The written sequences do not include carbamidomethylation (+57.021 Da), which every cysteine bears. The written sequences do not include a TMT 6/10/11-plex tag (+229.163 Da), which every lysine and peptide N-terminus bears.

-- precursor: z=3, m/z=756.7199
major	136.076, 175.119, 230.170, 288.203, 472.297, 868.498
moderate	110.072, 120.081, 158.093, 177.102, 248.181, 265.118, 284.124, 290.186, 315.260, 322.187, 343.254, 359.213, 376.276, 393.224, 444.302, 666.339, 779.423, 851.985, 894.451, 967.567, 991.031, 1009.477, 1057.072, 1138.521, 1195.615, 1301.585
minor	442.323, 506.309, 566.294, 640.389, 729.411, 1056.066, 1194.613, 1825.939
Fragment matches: 175.12 [y(1) +R] | 322.19 [y(2) +F] | 393.22 [y(3) +A] | 506.31 [y(4) +L] | 666.34 [y(5) +C] | 779.42 [y(6) +L] | 894.45 [y(7) +D] | 1009.48 [y(8) +D] | 1138.52 [y(9) +E] | 1301.59 [y(10) +Y] | 359.21 [b(1) +E] | 472.30 [b(2) +I] | 640.39 [b(4) +PA] | 868.50 [b(6) +DI] | 967.57 [b(7) +V] | 158.09 [y(1)-NH3] | 444.30 [a(2)] | 284.12 [int. PAD] | 120.08 [immonium F] | 136.08 [immonium Y] | 230.17 [tag ion]
Candidate: EIPADIVYEDDLCLAFR
ID confidence: 99%
Elemental formula: C99[13C]4H159N22[15N]O32S | Monoisotopic mass: 2267.1347 Da | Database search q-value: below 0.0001 | Measured neutral mass: 2267.138 Da

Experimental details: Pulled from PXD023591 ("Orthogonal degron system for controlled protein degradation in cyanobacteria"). Origin (species): Synechococcus elongatus PCC 7942 = FACHB-805. Experimental condition: strain: PCC 7942; method: TMT labelling, nanoLC-MS/MS Q Exactive HF-X, HCD DDA; mixed conditions: uninduced, 2 h induced, 4 h induced degron system (3 replicates each). Digestion enzyme: trypsin.